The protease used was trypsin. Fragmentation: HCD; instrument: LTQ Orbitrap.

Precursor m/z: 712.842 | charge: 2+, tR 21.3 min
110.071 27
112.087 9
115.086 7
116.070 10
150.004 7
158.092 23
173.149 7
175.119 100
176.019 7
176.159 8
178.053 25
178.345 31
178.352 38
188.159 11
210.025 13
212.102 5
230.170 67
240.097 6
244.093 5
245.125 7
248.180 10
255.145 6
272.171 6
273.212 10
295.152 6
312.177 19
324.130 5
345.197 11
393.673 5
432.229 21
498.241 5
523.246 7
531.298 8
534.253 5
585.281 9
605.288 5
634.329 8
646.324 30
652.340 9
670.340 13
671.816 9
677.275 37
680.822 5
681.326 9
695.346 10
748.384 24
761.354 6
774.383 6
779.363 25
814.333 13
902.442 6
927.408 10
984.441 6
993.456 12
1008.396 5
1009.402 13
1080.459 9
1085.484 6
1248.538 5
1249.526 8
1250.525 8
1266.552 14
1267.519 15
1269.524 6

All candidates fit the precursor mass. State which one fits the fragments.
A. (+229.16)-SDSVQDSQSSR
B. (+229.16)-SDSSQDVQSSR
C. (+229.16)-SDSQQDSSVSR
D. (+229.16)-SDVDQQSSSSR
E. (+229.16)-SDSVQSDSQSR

D, peptide (+229.16)-SDVDQQSSSSR. Counting the matched b and y ions gives 3 for A, 3 for B, 3 for C, 9 for D and 3 for E.

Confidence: firm, 99%
Peak labels: 175.119 is y1, 523.246 is y5, 779.363 is y7, 993.456 is y9, 432.229 is b2, 531.298 is b3, 646.324 is b4, 774.383 is b5, 902.442 is b6, 158.092 is y1-NH3, 245.125 is y2-NH3, 761.354 is y7-H2O, 112.087 is imm. R-NH3, 230.170 is whole tag